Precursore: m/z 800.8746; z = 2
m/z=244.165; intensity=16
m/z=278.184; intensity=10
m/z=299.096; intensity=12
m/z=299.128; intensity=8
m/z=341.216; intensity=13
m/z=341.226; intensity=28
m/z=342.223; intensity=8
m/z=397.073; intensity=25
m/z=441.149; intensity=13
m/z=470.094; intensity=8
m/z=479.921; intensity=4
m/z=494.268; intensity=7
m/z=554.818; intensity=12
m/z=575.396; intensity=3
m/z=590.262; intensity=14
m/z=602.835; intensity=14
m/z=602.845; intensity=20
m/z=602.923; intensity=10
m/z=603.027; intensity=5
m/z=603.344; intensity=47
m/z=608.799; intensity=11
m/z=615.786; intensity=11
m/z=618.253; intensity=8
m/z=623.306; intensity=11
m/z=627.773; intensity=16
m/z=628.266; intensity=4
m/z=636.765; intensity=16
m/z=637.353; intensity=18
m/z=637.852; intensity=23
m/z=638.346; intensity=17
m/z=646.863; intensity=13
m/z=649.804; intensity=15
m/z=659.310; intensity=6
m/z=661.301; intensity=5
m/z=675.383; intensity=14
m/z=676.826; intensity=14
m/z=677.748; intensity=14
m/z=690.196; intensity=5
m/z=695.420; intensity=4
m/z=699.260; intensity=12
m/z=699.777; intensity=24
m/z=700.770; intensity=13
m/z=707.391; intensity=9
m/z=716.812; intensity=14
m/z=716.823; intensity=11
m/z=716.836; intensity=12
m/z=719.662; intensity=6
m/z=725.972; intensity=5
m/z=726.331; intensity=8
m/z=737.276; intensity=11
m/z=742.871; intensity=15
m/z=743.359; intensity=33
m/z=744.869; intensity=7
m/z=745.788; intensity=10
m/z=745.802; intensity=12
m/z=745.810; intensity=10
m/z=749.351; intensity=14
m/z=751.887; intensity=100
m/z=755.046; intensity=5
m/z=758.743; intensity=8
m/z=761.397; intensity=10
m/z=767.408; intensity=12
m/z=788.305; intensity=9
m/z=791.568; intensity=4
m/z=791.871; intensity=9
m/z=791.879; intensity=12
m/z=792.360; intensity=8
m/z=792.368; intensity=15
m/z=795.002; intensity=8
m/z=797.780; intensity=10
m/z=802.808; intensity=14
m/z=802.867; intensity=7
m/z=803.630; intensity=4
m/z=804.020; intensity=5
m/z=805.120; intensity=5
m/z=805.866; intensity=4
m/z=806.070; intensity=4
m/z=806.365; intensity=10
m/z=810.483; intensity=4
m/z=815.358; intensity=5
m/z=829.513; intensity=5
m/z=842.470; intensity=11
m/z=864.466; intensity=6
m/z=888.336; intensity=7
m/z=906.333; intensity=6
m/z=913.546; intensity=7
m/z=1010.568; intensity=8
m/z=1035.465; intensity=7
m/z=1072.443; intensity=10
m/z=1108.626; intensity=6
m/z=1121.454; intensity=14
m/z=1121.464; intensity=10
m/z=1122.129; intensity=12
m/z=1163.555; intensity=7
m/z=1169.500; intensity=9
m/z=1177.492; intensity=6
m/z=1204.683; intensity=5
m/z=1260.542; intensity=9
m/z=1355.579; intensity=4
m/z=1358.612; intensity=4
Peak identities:
y2+ +PK	244.165
y3+ +P	341.216
y6+ +KPE	695.420
y7+ +F	842.470
y9+ +PA	1010.568
y11+ +PP	1204.683
y11++	602.835
y13++ +NS[Phospho]	743.359
b3+ +DNS[Phospho]	397.073
b8+	906.333
b11+ +KPE	1260.542
y12-H3PO4++	637.353
b3-H3PO4+	299.096
b6-H3PO4+	590.262
b7-H3PO4+	661.301
b8-H2O+	888.336
precursor-H3PO4++	751.887
precursor-H2O++	791.871
precursor-NH3++	792.360
y12-H3PO4++ 13C	637.852
precursor-H2O++ 13C	792.368
Assignment: DNS[Phospho]PPPAFKPEPPK 0.99
PTMs: phosphorylation on S3
Theoretical neutral mass: 1599.7334 Da
Error: +0.8 ppm
Intensity explained: 31%
Bonds covered: 7 of 13

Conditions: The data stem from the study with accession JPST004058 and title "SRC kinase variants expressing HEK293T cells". organism=Homo sapiens. The sample: strain: HEK293T; material: cell lysate; extract: TiO2 phosphopeptide enrichment. Proteins were cut into peptides with trypsin.